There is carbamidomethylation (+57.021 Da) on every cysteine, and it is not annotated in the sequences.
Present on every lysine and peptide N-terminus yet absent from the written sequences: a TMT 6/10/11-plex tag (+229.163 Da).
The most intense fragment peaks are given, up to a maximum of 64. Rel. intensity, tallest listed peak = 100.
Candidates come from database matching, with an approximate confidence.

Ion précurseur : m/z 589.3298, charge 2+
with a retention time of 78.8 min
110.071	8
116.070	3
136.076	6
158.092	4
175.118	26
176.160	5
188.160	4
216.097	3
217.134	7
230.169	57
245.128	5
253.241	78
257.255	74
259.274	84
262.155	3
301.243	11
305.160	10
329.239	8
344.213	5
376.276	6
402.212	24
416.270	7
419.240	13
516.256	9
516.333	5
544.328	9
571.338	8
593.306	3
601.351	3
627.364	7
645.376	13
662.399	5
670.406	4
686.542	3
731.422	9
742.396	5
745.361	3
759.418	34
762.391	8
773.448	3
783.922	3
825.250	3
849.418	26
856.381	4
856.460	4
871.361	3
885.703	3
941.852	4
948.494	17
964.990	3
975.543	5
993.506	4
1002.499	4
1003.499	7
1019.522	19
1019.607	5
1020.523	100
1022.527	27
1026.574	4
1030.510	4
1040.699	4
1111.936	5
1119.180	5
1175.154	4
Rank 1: VSQTNPFR
Estimated confidence: 0.99
Alternative assignments: none found
Modified residues: only the fixed ones; Theoretical neutral mass: 1176.6454 Da; Precursor error: -0.3 ppm; Bond coverage: 6 of 7; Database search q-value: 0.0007; From protein: Leucine zipper transcription factor-like protein 1 (MGAL_10B078269, A0A8B6EUH6); Location: 261-268; Neutral mass: 1176.645 Da; Residues the ladder does not order: P6-F7
Labelled peaks: 230.17 -> cleaved tag; 759.42 -> b5; 175.12 -> y1; 849.42 -> y7; 402.21 -> y3-17; 645.38 -> b4; 419.24 -> y3; 301.24 -> a1; 305.16 -> y2-17; 544.33 -> b3; 516.26 -> y4-17; 731.42 -> a5; 762.39 -> y6; 329.24 -> b1; 627.36 -> b4-18; 416.27 -> b2; 742.40 -> b5-17; 516.33 -> a3; 158.09 -> y1-17; 745.36 -> y6-17

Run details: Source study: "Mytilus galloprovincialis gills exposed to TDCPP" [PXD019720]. The specimen is from Mytilus galloprovincialis. Digestion protease: trypsin. The measurements were made on LTQ Orbitrap Elite.